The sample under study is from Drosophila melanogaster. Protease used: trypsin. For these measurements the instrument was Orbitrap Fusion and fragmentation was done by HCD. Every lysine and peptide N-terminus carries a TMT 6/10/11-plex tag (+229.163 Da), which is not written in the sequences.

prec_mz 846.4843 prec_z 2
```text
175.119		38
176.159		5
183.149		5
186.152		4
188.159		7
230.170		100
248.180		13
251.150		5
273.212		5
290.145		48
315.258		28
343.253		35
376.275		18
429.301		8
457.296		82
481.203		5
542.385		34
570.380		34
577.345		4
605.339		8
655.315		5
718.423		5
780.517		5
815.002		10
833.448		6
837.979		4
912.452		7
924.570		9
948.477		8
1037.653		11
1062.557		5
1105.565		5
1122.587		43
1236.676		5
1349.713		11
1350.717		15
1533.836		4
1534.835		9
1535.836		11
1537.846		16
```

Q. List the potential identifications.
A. {"INIPISGLHLDDR": "99%"}

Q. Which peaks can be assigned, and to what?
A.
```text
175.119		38 [y1]
176.159		5 [unknown]
183.149		5 [unknown]
186.152		4 [unknown]
188.159		7 [unknown]
230.170		100 [tag ion]
248.180		13 [unknown]
251.150		5 [internal LH]
273.212		5 [unknown]
290.145		48 [y2]
315.258		28 [a1]
343.253		35 [b1]
376.275		18 [unknown]
429.301		8 [a2]
457.296		82 [b2]
481.203		5 [internal HLDD]
542.385		34 [a3]
570.380		34 [b3]
577.345		4 [unknown]
605.339		8 [internal PISGLH]
655.315		5 [y5]
718.423		5 [unknown]
780.517		5 [b5]
815.002		10 [unknown]
833.448		6 [unknown]
837.979		4 [unknown]
912.452		7 [y8]
924.570		9 [b7]
948.477		8 [unknown]
1037.653		11 [b8]
1062.557		5 [unknown]
1105.565		5 [y10-NH3]
1122.587		43 [y10]
1236.676		5 [unknown]
1349.713		11 [y12]
1350.717		15 [y12+i]
1533.836		4 [unknown]
1534.835		9 [unknown]
1535.836		11 [unknown]
1537.846		16 [unknown]
```

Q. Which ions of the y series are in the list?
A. y1, y2, y5, y8, y10 and y12.